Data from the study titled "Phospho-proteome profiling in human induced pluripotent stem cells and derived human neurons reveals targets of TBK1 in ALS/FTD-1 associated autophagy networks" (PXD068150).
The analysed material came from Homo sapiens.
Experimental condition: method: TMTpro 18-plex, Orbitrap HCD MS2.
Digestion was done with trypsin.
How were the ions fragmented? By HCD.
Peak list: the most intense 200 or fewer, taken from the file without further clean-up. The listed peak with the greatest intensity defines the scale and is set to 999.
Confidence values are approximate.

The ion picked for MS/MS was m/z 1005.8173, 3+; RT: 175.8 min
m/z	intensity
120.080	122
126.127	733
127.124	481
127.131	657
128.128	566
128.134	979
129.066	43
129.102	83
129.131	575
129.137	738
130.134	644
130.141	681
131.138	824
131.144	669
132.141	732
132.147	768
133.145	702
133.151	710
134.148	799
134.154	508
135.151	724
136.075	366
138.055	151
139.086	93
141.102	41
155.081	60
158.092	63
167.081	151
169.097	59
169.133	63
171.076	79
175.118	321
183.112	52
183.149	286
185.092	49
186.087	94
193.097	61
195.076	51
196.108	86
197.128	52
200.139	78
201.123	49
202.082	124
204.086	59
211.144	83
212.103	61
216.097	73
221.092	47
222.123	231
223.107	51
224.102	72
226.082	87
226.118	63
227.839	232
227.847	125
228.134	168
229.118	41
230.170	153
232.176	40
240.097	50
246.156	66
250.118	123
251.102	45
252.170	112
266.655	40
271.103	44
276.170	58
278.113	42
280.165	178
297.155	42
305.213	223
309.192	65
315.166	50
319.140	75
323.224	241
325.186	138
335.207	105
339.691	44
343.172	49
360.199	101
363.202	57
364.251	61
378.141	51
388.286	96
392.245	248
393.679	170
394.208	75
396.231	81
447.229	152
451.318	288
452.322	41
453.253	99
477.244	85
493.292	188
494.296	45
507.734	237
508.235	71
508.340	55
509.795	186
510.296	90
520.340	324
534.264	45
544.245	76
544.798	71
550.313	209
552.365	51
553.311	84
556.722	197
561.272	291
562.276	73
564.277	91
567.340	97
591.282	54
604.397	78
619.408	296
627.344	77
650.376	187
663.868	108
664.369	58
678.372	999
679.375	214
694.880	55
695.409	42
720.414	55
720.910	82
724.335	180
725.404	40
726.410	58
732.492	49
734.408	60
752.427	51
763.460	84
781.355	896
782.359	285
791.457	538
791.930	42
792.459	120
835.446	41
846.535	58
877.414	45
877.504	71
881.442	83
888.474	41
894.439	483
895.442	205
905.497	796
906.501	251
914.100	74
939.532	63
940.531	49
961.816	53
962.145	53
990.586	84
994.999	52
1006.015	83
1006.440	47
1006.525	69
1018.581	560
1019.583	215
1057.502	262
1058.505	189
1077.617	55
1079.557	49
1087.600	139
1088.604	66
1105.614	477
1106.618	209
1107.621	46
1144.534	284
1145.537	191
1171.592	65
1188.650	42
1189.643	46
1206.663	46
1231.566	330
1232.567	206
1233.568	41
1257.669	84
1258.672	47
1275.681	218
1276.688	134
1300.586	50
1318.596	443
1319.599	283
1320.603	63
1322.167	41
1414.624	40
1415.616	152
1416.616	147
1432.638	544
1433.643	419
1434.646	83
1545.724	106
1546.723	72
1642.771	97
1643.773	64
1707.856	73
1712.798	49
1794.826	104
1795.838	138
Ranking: {"(+304.21)-STGQLNLSTS(+79.97)PINSSSYLGYNSNAR": 0.95}
Calculated monoisotopic mass: 3014.4307 Da
Precursor error: -0.2 ppm
Share of listed intensity explained: 77%
Bonds covered: 24 of 24
Protein match: Protein furry homolog-like (FRYL, O94915)
Position in protein: 1914-1938
Taxon: Homo sapiens
Precursor neutral mass: 3014.430 Da
Peak annotations:
  126.13 reporter ion
  127.12 reporter ion
  127.13 reporter ion
  128.13 reporter ion
  128.13 reporter ion
  129.13 reporter ion
  129.14 reporter ion
  130.13 reporter ion
  130.14 reporter ion
  131.14 reporter ion
  131.14 reporter ion
  132.14 reporter ion
  132.15 reporter ion
  133.15 reporter ion
  133.15 reporter ion
  134.15 reporter ion
  134.15 reporter ion
  135.15 reporter ion
  136.08 immonium Y
  158.09 y1-NH3
  175.12 y1
  183.11 int. LS-H2O
  183.15 int. PI-CO
  186.09 int. GQ
  193.10 int. GY-CO
  200.14 int. LN-CO
  201.12 int. LS
  202.08 int. NS
  211.14 int. PI
  221.09 int. GY
  223.11 int. SY-CO
  228.13 int. LN
  246.16 y2
  250.12 int. YN-CO
  251.10 int. SY
  278.11 int. YN
  297.16 int. NLS-H2O
  305.21 whole tag
  315.17 int. NLS
  325.19 int. PIN
  343.17 y3-NH3
  360.20 y3
  364.25 a1
  378.14 int. S(+79.97)PI
  392.25 b1
  447.23 y4
  493.29 b2
  494.30 b2 isotope
  544.25 y5-NH3
  550.31 b3
  561.27 y5
  562.28 y5 isotope
  650.38 a4
  678.37 b4
  679.38 b4 isotope
  724.34 y6
  763.46 a5
  781.36 y7
  782.36 y7 isotope
  791.46 b5
  792.46 b5 isotope
  877.41 y8-NH3
  877.50 a6
  888.47 b6-NH3
  894.44 y8
  895.44 y8 isotope
  905.50 b6
  906.50 b6 isotope
  990.59 a7
  1018.58 b7
  1019.58 b7 isotope
  1057.50 y9
  1058.51 y9 isotope
  1077.62 a8
  1087.60 b8-H2O
  1088.60 b8-H2O isotope
  1105.61 b8
  1106.62 b8 isotope
  1107.62 b8 2nd isotope
  1144.53 y10
  1145.54 y10 isotope
  1188.65 b9-H2O
  1189.64 b9-NH3
  1206.66 b9
  1231.57 y11
  1232.57 y11 isotope
  1233.57 y11 2nd isotope
  1275.68 b10-H3PO4
  1276.69 b10-H3PO4 isotope
  1300.59 y12-H2O
  1318.60 y12
  1319.60 y12 isotope
  1320.60 y12 2nd isotope
  1414.62 y13-H2O
  1415.62 y13-NH3
  1416.62 y13-NH3 isotope
  1432.64 y13
  1433.64 y13 isotope
  1434.65 y13 2nd isotope
  1545.72 y14
  1546.72 y14 isotope
  1642.77 y15
  1643.77 y15 isotope